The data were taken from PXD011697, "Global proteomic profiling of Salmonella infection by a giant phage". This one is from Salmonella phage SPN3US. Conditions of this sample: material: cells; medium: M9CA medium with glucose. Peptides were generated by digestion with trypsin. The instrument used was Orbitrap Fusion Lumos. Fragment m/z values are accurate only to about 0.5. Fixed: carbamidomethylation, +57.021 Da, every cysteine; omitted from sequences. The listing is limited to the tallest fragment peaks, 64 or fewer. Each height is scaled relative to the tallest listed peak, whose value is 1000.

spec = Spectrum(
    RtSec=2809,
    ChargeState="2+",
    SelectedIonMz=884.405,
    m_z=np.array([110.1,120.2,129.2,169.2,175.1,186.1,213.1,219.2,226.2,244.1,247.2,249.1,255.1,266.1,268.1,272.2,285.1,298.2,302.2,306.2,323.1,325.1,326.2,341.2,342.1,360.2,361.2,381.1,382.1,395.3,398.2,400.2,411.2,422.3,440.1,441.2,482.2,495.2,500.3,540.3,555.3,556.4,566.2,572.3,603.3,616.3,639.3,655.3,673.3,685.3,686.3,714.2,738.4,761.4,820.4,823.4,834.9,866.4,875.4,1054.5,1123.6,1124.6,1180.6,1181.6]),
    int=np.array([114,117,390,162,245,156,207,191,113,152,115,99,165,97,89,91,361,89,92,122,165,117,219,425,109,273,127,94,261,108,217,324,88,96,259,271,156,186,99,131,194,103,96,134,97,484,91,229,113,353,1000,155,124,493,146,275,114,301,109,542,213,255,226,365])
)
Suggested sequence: FHDWQPHFTPDNAR, 99%
PTMs: none; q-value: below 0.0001; Observed mass: 1766.795 Da
Labelled peaks:
| m/z | ion |
|---|---|
| 110.1 | imm. H |
| 175.1 | y1+ |
| 285.1 | b2+ |
| 360.2 | y3+ |
| 382.1 | b3-H2O+ |
| 400.2 | b3+ |
| 572.3 | y5+ |
| 655.3 | y6-H2O+ |
| 673.3 | y6+ |
| 686.3 | a5+ |
| 714.2 | b5+ |
| 820.4 | y7+ |
| 875.4 | precursor-H2O++ |
| 1054.5 | y9+ |